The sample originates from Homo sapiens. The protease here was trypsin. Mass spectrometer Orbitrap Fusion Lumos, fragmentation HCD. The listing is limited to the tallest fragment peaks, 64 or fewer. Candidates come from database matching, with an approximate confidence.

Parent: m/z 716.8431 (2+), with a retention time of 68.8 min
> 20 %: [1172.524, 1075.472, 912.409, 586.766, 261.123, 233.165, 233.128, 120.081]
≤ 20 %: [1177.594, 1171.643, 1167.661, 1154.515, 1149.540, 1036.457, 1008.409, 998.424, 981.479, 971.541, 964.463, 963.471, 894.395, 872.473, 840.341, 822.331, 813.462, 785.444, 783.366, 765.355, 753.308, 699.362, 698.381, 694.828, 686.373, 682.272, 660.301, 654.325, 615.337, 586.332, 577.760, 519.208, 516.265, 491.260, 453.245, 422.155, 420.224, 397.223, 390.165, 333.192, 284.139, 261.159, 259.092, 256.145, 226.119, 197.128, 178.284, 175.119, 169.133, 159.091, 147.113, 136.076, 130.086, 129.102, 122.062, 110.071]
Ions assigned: 120.081: F immonium, 129.102: y1-H2O, 130.086: y1-NH3, 136.076: Y immonium, 147.113: y1, 159.091: W immonium, 233.128: internal-PY-CO, 233.165: a2, 259.092: internal-EE, 261.123: internal-PY, 261.159: b2, 333.192: y2, 390.165: internal-PYE, 420.224: y3, 422.155: internal-YEE, 491.260: y4, 519.208: internal-PYEE, 577.760: y9-H2O^2, 586.766: y9^2, 654.325: y5, 660.301: y10^2, 682.272: internal-PYEEY, 753.308: internal-PYEEYA, 765.355: y6-H2O, 783.366: y6, 894.395: y7-H2O, 912.409: y7, 1075.472: y8, 1154.515: y9-H2O, 1172.524: y9
Sequence: IFPYEEYASWK
Assignment confidence: almost certain
Alternatives: none
Precursor mass error: +0.4 ppm | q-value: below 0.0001 | Protein: TGF-beta receptor type-2 (TGFBR2, P37173) | Location: 278-288 | Measured neutral mass: 1431.672 Da | Order not shown by the fragments: none